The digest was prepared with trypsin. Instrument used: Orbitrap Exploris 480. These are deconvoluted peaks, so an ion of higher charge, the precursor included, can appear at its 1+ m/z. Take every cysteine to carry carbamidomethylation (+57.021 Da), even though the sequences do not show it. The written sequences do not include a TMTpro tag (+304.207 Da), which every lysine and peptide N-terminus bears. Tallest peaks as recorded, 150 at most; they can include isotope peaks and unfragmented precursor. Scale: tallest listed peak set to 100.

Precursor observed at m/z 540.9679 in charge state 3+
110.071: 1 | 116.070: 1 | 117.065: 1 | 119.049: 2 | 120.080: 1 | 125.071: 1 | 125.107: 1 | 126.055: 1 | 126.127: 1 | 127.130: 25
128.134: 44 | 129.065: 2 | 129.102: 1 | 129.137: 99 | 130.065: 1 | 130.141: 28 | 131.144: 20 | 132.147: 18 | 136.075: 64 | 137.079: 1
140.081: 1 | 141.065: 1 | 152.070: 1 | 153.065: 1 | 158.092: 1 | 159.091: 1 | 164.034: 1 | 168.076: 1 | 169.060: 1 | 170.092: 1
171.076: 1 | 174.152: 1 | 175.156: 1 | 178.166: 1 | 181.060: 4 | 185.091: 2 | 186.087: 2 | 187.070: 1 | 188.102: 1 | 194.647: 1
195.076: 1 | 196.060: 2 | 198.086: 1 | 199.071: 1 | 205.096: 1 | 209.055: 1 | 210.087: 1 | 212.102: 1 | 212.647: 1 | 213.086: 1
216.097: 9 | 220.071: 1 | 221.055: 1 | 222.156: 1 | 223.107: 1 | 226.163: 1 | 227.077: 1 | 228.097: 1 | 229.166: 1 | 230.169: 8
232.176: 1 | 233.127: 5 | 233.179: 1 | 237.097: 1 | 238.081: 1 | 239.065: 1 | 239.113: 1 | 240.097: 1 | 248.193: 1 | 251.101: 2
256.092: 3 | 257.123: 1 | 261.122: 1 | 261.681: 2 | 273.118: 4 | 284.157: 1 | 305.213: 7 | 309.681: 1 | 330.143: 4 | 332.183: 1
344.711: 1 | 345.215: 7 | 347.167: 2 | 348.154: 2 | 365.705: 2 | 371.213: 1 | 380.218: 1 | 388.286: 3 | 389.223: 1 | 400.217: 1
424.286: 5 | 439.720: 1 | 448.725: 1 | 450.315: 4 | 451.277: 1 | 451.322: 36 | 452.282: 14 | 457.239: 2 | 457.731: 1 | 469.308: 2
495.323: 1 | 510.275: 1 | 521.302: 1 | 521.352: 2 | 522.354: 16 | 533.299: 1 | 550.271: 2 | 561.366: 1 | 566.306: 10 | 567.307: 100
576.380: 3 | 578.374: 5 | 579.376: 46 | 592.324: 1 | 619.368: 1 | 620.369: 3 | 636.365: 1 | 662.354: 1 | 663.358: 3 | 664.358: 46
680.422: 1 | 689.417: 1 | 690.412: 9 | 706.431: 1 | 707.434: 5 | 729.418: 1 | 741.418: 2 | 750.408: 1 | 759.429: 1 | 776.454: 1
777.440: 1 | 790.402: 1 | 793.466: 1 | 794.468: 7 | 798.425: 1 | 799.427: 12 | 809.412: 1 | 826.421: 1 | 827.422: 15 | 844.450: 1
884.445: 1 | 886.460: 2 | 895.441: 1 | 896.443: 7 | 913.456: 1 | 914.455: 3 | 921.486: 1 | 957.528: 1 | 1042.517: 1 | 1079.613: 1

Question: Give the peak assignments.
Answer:
m/z 120.080: imm. F
m/z 126.127: tag reporter
m/z 127.130: tag reporter
m/z 128.134: tag reporter
m/z 129.065: int(GA)
m/z 129.137: tag reporter
m/z 130.141: tag reporter
m/z 131.144: tag reporter
m/z 132.147: tag reporter
m/z 136.075: imm. Y
m/z 137.079: imm. Y+i
m/z 158.092: int(QG-28)
m/z 185.091: int(DP-28)
m/z 186.087: int(QG)
m/z 188.102: int(SQ-28)
m/z 198.086: int(SQ-18)
m/z 213.086: int(DP)
m/z 216.097: int(SQ)
m/z 223.107: int(YS-28)
m/z 226.163: y1^2
m/z 233.127: int(PY-28)
m/z 251.101: int(YS)
m/z 257.123: int(QGA)
m/z 261.122: int(PY)
m/z 261.681: y2^2
m/z 273.118: int(SQG)
m/z 305.213: intact tag
m/z 330.143: int(PYS-18)
m/z 348.154: int(PYS)
m/z 389.223: y5-17^2
m/z 424.286: a1
m/z 451.322: y1
m/z 452.282: b1
m/z 522.354: y2
m/z 561.366: y3-18
m/z 567.307: b2
m/z 579.376: y3
m/z 636.365: a3
m/z 664.358: b3
m/z 690.412: y4-17
m/z 707.434: y4
m/z 776.454: y5-18
m/z 777.440: y5-17
m/z 794.468: y5
m/z 799.427: a4
m/z 809.412: b4-18
m/z 827.422: b4
m/z 886.460: a5
m/z 896.443: b5-18
m/z 914.455: b5
m/z 957.528: y6
m/z 1042.517: b6

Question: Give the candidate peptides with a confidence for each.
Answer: FDPYSQGAK, probability 99%

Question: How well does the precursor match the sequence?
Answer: Using the theoretical m/z of 540.9674, one obtains an error of +0.9 ppm.

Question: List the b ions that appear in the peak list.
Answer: b1, b2, b3, b4, b5 and b6.

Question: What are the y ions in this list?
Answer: y1, y2, y3, y4, y5 and y6.

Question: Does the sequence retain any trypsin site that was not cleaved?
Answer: Zero.